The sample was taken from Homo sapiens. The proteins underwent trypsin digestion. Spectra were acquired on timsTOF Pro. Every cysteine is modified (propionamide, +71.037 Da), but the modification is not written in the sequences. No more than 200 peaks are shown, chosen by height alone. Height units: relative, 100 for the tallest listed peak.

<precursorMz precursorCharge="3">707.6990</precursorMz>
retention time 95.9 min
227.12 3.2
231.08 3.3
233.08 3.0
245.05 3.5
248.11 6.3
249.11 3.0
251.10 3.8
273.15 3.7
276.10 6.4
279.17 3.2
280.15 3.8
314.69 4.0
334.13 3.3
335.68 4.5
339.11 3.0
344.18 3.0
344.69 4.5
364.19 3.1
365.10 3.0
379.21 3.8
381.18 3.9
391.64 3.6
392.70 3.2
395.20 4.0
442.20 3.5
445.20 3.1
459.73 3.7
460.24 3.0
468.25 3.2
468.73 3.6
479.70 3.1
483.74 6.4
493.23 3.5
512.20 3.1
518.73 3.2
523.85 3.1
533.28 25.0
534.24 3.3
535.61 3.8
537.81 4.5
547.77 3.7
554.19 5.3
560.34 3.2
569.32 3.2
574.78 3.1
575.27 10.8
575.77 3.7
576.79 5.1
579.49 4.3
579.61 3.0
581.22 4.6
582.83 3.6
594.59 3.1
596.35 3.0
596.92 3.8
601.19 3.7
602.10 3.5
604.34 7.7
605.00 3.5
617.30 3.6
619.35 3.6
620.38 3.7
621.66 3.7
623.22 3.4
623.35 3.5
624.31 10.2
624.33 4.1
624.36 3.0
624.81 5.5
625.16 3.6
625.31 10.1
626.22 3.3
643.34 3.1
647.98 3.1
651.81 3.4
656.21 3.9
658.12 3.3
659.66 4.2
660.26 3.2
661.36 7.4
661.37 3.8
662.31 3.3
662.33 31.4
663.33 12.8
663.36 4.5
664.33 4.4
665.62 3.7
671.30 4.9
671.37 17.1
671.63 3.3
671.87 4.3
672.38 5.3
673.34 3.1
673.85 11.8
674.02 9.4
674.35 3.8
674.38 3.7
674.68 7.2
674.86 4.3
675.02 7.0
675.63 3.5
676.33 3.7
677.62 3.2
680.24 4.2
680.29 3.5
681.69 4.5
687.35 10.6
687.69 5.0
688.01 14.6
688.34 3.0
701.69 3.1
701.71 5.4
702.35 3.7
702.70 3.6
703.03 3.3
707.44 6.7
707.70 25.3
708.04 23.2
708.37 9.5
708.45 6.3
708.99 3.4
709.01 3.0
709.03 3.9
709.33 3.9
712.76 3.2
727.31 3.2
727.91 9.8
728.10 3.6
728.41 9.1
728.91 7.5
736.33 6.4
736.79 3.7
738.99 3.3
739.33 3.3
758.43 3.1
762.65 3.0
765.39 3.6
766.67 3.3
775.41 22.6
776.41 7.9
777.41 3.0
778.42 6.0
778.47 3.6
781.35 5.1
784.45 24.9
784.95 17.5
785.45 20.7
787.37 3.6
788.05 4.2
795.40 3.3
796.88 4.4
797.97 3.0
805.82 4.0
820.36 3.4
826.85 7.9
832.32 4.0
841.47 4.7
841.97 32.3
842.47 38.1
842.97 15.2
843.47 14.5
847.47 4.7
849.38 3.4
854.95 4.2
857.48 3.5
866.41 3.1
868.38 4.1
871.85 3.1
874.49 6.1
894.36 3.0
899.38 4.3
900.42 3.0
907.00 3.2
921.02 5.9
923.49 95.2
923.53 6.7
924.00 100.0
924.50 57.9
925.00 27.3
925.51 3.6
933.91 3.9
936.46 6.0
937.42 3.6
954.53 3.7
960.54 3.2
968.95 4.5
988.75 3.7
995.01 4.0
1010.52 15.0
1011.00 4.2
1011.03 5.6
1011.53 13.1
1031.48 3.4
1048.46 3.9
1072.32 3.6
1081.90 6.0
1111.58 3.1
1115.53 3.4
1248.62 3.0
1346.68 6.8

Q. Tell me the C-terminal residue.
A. The residue is arginine (R).

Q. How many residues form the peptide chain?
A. Number of residues: 17.

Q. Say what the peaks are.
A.
533.28  y4
662.33  y5 +E
775.41  y6 +L
874.49  y7 +V
671.37  y11++
727.91  y12++ +L
784.45  y13++ +L
841.97  y14++ +D
923.49  y15++ +Y
1010.52  y16++ +C
674.02  y16+++
276.10  b2 +TC
554.19  b4 +YD
936.46  b7 +LLR
468.73  b7++
574.78  b9++ +PD
624.31  b10++ +V
1346.68  b11 +V
673.85  b11++
344.18  y2-NH3
379.21  y6-H2O++
459.73  b7-H2O++
248.11  a2
701.69  precursor-H2O+++
707.70  precursor+++
624.81  b10++ M+1
663.33  y5 M+1
671.87  y11++ M+1
674.35  b11++ M+1
708.04  precursor+++ M+1
708.37  precursor+++ M+2
728.41  y12++ M+1
728.91  y12++ M+2
776.41  y6 M+1
784.95  y13++ M+1
785.45  y13++ M+2
842.47  y14++ M+1
842.97  y14++ M+2
843.47  y14++ M+3
924.00  y15++ M+1
924.50  y15++ M+2
925.00  y15++ M+3

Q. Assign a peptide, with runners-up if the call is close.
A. TCYDLLRPDVVLETAWR (confidence 99%)